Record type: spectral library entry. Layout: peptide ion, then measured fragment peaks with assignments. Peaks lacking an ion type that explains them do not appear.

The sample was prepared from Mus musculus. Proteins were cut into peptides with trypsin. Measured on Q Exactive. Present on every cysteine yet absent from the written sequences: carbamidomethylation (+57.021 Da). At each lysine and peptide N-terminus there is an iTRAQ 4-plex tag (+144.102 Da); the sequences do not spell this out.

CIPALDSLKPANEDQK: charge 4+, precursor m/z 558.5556
[
[141.102, 0.09] (int. PA-CO)
[145.108, 0.43] (cleaved tag)
[169.097, 0.11] (int. PA)
[277.145, 0.11] (a1)
[283.140, 0.10] (int. PAN)
[291.215, 0.84] (y1)
[305.140, 0.57] (b1)
[390.229, 0.13] (a2)
[397.208, 0.09] (int. PALD)
[401.264, 0.16] (y2-H2O)
[402.246, 0.54] (y2-NH3)
[418.224, 0.97] (b2)
[419.274, 0.41] (y2)
[473.321, 0.18] (int. SLK)
[515.277, 0.07] (b3)
[527.211, 0.09] (int. PANED)
[534.301, 0.20] (y3)
[586.314, 1.00] (b4)
[588.350, 0.22] (int. DSLK)
[609.341, 0.17] (y8(2+))
[643.873, 0.13] (b9(2+))
[663.344, 0.08] (y4)
[699.399, 0.09] (b5)
[709.399, 0.14] (y10(2+))
[766.913, 0.09] (y11(2+))
[814.427, 0.11] (b6)
[927.465, 0.09] (y7-H2O)
[928.453, 0.10] (y7-NH3)
[945.478, 0.31] (y7)
]
Certainty: 99%

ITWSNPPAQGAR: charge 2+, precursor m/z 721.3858
[
[112.087, 0.07] (immonium R-NH3)
[145.108, 1.00] (cleaved tag)
[158.092, 0.19] (y1-NH3)
[175.119, 0.65] (y1)
[230.197, 0.25] (a1)
[258.193, 0.43] (b1)
[266.150, 0.08] (int. PPA)
[288.135, 0.06] (int. TW)
[297.155, 0.08] (int. PAQ)
[303.177, 0.22] (y3)
[341.230, 0.07] (b2-H2O)
[359.241, 0.18] (b2)
[394.209, 0.14] (int. PPAQ)
[517.325, 0.10] (a3)
[522.269, 0.08] (int. PPAQGA)
[545.320, 0.07] (b3)
[582.299, 0.08] (y6-NH3)
[599.327, 0.19] (y6)
[614.343, 0.10] (b4-H2O)
[679.353, 0.51] (y7-NH3)
[696.379, 0.86] (y7)
[746.397, 0.08] (b5)
[793.393, 0.13] (y8-NH3)
[810.423, 0.25] (y8)
[897.454, 0.49] (y9)
[1083.532, 0.27] (y10)
[1166.569, 0.07] (y11-H2O)
[1184.580, 0.46] (y11)
]
Certainty: 99%

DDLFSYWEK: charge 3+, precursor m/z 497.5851
[
[102.055, 0.07] (immonium E)
[120.081, 0.35] (immonium F)
[136.076, 1.00] (immonium Y)
[145.109, 0.08] (cleaved tag)
[159.092, 0.93] (immonium W)
[260.136, 0.08] (b1)
[291.215, 0.73] (y1)
[295.159, 0.20] (y3-NH3(2+))
[375.163, 0.94] (b2)
[402.247, 0.46] (y2-H2O)
[420.257, 0.79] (y2)
[460.253, 0.12] (a3)
[470.236, 0.02] (b3-H2O)
[488.247, 0.81] (b3)
[589.310, 0.08] (y3-NH3)
[606.337, 0.50] (y3)
[607.325, 0.17] (a4)
[635.316, 0.31] (b4)
[694.352, 0.04] (a5)
[704.338, 0.64] (b5-H2O)
[722.349, 0.16] (b5)
[769.401, 0.06] (y4)
[839.409, 0.04] (y5-NH3)
[856.429, 0.04] (y5)
[867.400, 0.06] (b6-H2O)
]
Certainty: 99%

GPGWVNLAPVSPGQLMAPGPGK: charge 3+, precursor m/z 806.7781
[
[101.071, 0.08] (immonium Q)
[145.108, 0.15] (cleaved tag)
[159.092, 0.08] (immonium W)
[283.140, 0.32] (int. PGQ)
[284.160, 0.08] (int. PVS)
[291.215, 0.21] (y1)
[300.185, 0.06] (y5(2+))
[348.236, 0.07] (y2)
[356.206, 0.06] (b3)
[370.172, 0.06] (int. SPGQ)
[396.223, 0.08] (int. NLAP)
[445.289, 0.37] (y3)
[502.311, 0.32] (y4)
[514.290, 0.15] (a4)
[542.284, 0.20] (b4)
[599.364, 1.00] (y5)
[641.353, 0.18] (b5)
[670.401, 0.20] (y6)
[755.396, 0.40] (b6)
[801.442, 0.09] (y7)
[840.485, 0.10] (a7)
[868.480, 0.34] (b7)
[939.517, 0.45] (b8)
[1135.635, 0.05] (b10)
[1222.666, 0.05] (b11)
]
Certainty: 99%

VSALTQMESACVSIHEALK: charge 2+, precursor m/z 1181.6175
[
[110.071, 0.18] (immonium H)
[145.108, 0.31] (cleaved tag)
[216.183, 0.09] (a1)
[244.178, 0.19] (b1)
[267.108, 0.09] (int. HE)
[291.214, 0.49] (y1)
[331.209, 0.22] (b2)
[374.251, 0.17] (a3)
[384.237, 0.09] (b3-H2O)
[402.246, 1.00] (b3)
[404.299, 0.30] (y2)
[451.232, 0.12] (int. IHEA)
[467.226, 0.06] (int. SIHE)
[475.337, 0.25] (y3)
[487.336, 0.19] (a4)
[515.331, 0.45] (b4)
[586.372, 0.06] (y4-H2O)
[598.369, 0.30] (b5-H2O)
[604.377, 0.24] (y4)
[616.380, 0.13] (b5)
[716.442, 0.06] (a6)
[726.425, 0.14] (b6-H2O)
[741.437, 0.49] (y5)
[744.441, 0.26] (b6)
[854.524, 0.06] (y6)
[875.472, 0.08] (b7)
[941.554, 0.11] (y7)
[1004.521, 0.11] (b8)
[1040.621, 0.07] (y8)
[1200.650, 0.09] (y9)
[1358.722, 0.06] (y11)
[1618.803, 0.07] (y13)
]
Certainty: 99%